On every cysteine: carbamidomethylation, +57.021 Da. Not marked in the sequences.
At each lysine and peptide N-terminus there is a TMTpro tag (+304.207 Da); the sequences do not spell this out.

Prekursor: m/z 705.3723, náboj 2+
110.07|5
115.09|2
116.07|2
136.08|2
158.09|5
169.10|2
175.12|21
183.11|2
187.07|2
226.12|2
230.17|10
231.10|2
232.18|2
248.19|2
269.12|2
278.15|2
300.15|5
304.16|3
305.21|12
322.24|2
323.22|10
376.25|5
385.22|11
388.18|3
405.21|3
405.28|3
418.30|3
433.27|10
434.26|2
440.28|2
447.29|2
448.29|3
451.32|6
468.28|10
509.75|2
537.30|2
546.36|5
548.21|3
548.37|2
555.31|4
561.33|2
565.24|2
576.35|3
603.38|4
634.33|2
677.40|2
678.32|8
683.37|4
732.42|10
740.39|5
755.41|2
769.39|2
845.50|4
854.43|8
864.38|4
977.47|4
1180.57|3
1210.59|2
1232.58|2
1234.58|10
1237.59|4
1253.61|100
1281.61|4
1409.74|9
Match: QLGELCTER
Conf.: firm
Alternatives: none found
Chemical formula: C52[13C]7H101N15[15N]2O20S
Calculated mass: 1408.7305 Da
Mass error: -0.3 ppm
Matched intensity: 32%
Bonds covered: 8 of 8
Protein: CCN family member 2 (Ccn2, P29268)
Organism: Mus musculus
Precursor neutral mass: 1408.730 Da
Order not shown by the fragments: none
Annotation: 175.12 (y(1)+); 304.16 (y(2)+); 405.21 (y(3)+); 565.24 (y(4)+); 678.32 (y(5)+); 864.38 (y(7)+); 977.47 (y(8)+); 433.27 (b(1)+); 546.36 (b(2)+); 603.38 (b(3)+); 732.42 (b(4)+); 845.50 (b(5)+); 158.09 (y(1)-NH3+); 388.18 (y(3)-NH3+); 548.21 (y(4)-NH3+); 405.28 (a(1)+); 1409.74 (precursor+); 300.15 (internal LGE); 305.21 (tag ion)

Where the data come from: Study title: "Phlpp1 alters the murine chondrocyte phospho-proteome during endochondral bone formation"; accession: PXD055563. The sample was obtained from Mus musculus. Recorded for this sample: material: chondrocytes; extract: total protein (unenriched); fraction: 09. The peptides result from digestion with trypsin. Data acquired on Orbitrap Fusion Lumos.